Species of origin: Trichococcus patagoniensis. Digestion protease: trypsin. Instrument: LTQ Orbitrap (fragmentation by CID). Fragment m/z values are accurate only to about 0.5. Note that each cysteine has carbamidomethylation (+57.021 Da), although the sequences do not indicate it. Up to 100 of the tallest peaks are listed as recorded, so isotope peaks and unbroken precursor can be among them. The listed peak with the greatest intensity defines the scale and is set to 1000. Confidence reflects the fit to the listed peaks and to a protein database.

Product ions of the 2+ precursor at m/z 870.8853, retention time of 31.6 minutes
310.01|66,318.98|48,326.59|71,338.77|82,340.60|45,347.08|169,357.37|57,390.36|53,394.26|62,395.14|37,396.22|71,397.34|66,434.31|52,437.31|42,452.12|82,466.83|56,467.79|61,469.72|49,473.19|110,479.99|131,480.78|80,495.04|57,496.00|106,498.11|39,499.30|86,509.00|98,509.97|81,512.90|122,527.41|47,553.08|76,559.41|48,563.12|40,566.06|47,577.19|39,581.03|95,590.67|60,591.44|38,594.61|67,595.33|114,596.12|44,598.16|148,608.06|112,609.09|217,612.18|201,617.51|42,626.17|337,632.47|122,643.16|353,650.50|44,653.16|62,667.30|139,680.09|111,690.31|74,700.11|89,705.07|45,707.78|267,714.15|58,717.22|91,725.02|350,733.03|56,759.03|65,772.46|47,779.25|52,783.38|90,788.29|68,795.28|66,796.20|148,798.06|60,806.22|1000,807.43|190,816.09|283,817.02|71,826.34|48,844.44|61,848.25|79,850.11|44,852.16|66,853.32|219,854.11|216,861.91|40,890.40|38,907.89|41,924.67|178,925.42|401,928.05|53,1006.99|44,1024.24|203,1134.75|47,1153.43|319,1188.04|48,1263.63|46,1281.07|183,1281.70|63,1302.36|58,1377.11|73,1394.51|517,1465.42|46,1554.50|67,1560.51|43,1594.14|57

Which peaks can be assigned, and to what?
553.08 → y4
667.30 → y5 +N
796.20 → y6 +E
925.42 → y7 +E
1024.24 → y8 +V
512.90 → y8++
1153.43 → y9 +E
577.19 → y9++
1394.51 → y11 +IQ
1554.50 → y12 +C
347.08 → b2 +WC
717.22 → b5 +IQE
816.09 → b6 +V
1302.36 → b10
1465.42 → b11 +Y
779.25 → y6-NH3
700.11 → b5-NH3
318.98 → a2
788.29 → a6
817.02 → b6 iso1

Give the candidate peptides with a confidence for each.
WCIQEVEENNYEK (confidence 99%)

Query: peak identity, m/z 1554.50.
The annotation at m/z 1554.50 is y12, which stands for the last 12 residues (CIQEVEENNYEK), charge 1+.

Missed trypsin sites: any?
No missed sites.

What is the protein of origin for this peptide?
Mini-ribonuclease 3 (mrnC, A0A2T5IJH7), residues 124 to 136.